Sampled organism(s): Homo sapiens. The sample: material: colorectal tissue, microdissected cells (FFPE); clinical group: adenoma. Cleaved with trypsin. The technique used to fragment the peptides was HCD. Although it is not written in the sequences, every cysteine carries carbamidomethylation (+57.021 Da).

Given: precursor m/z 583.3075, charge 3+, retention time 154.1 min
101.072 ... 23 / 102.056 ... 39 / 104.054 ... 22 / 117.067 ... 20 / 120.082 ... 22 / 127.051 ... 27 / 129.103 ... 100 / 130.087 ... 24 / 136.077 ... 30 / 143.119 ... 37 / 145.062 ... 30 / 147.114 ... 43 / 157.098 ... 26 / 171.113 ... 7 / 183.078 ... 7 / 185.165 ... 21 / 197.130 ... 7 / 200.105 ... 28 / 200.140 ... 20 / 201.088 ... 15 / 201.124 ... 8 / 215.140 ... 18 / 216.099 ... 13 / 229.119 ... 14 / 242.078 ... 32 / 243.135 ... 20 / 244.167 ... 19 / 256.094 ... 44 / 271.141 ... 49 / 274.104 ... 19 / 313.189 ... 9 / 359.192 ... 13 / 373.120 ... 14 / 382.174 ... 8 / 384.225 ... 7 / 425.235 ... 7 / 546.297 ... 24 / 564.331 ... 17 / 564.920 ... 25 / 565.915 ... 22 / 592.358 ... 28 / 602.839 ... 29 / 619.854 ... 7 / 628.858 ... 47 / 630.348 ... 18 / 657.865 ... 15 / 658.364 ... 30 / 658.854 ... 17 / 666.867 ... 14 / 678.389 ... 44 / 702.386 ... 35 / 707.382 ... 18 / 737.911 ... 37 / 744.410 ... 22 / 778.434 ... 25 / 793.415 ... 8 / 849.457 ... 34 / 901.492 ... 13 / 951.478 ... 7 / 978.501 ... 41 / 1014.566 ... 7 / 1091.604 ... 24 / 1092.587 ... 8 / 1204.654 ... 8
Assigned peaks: 147.114 is y1 +K, 592.358 is y5, 707.382 is y6 +D, 778.434 is y7 +A, 849.457 is y8 +A, 425.235 is y8++, 978.501 is y9 +E, 1091.604 is y10 +L, 546.297 is y10++, 1204.654 is y11 +L, 602.839 is y11++, 666.867 is y12++ +Q, 702.386 is y13++ +A, 737.911 is y14++ +A, 145.062 is b2 +GS, 274.104 is b3 +E, 129.103 is y1-H2O, 130.087 is y1-NH3, 657.865 is y12-H2O++, 658.364 is y12-NH3++, 793.415 is y15-H2O++, 127.051 is b2-H2O, 256.094 is b3-H2O, 117.067 is a2, 183.078 is EA-H2O internal, 200.105 is AQ internal, 201.088 is EA internal, 215.140 is LE-CO internal, 243.135 is LE internal, 271.141 is AAQ internal, 313.189 is AQL internal, 384.225 is AAQL internal, 101.072 is immonium Q, 102.056 is immonium E, 120.082 is immonium F
Peptide call: GSEAAQLLEAADFAARK
Confidence: very high
Modifications: none
Theoretical neutral mass: 1746.8901 Da
Error: +6.1 ppm
Explained intensity: 63%
Bonds covered: 12 of 16
From protein: Guanosine-3',5'-bis(diphosphate) 3'-pyrophosphohydrolase MESH1 (HDDC3, Q8N4P3)
Location: 2-18
Organism: Homo sapiens
Measured neutral mass: 1746.901 Da